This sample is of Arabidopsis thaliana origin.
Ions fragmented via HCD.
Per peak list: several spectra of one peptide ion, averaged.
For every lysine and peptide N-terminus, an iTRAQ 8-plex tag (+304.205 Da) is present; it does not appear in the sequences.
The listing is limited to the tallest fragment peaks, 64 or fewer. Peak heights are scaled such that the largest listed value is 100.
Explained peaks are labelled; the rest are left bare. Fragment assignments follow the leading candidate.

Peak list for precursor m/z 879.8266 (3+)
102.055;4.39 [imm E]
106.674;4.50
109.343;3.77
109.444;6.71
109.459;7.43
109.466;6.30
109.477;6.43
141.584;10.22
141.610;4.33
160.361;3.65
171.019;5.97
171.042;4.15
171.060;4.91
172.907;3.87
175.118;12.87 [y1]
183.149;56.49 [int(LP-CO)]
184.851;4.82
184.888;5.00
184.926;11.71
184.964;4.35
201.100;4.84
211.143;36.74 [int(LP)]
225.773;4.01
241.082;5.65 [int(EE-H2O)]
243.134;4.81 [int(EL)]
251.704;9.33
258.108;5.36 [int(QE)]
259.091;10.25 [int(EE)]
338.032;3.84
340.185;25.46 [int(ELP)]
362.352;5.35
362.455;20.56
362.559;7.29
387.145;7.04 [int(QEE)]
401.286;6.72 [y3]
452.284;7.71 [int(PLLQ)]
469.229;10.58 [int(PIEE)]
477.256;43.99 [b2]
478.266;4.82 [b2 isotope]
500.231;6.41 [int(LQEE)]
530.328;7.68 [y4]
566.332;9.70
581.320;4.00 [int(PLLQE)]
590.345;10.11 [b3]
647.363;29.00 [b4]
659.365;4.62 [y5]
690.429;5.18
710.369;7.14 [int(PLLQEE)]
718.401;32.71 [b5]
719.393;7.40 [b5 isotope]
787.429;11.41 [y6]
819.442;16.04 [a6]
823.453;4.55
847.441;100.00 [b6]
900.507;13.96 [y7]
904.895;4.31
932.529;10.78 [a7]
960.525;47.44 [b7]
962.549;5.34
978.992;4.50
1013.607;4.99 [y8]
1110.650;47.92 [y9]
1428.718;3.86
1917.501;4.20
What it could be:
1) GDLGAELPIEEVPLLQEEIIR, 0.99
Modified residues: only the fixed ones
Formula: C111[13C]7H197N28[15N]O38
Intensity explained: 76%
Cleavages seen: 14 of 20
From protein: Plastidial pyruvate kinase 3, chloroplastic (PKP3, Q93Z53)
Residues: 339-359